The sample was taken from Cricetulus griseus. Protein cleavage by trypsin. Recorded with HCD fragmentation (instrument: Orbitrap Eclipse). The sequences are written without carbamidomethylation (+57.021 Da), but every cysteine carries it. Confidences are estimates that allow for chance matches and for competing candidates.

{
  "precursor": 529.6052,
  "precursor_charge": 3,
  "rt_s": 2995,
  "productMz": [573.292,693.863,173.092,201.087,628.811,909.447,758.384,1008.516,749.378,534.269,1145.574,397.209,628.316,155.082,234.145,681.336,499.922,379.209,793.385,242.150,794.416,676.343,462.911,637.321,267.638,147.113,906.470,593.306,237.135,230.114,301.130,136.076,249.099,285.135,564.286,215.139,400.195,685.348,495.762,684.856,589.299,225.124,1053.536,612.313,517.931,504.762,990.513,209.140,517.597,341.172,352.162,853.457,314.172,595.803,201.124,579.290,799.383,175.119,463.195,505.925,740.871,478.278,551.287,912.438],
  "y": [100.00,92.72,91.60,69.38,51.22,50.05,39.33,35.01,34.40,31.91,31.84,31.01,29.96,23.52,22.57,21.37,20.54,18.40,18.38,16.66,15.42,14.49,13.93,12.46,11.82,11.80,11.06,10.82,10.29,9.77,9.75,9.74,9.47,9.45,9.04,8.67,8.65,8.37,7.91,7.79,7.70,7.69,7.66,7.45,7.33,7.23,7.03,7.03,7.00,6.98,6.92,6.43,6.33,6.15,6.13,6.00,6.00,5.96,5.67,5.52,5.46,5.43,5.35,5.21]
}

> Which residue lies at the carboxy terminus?
Residue: lysine (K).

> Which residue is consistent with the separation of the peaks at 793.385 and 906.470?
The gap equals 113.085 and corresponds to leucine or isoleucine (L/I), which has a residue mass of 113.084.

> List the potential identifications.
AELQHVDLFHYSK, secure, 99%

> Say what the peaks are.
136.076: imm. Y, 147.113: y1, 173.092: a2, 201.087: b2, 209.140: internal HV-CO, 234.145: y2, 237.135: internal HV, 242.150: internal LQ, 267.638: y4^2, 285.135: internal FH, 301.130: internal HY, 314.172: b3, 341.172: y5^2, 352.162: internal HVD, 379.209: internal LQH, 397.209: y3, 462.911: y11^3, 478.278: internal LQHV, 504.762: y8^2, 505.925: y12^3, 534.269: y4, 564.286: y9-H2O^2, 573.292: y9^2, 579.290: b5, 595.803: b10^2, 628.316: y10-H2O^2, 628.811: y10-NH3^2, 637.321: y10^2, 681.336: y5, 684.856: y11-H2O^2, 685.348: y11-NH3^2, 693.863: y11^2, 749.378: y12-H2O^2, 758.384: y12^2, 793.385: b7, 794.416: y6, 906.470: b8, 909.447: y7, 990.513: y8-H2O, 1008.516: y8, 1053.536: b9, 1145.574: y9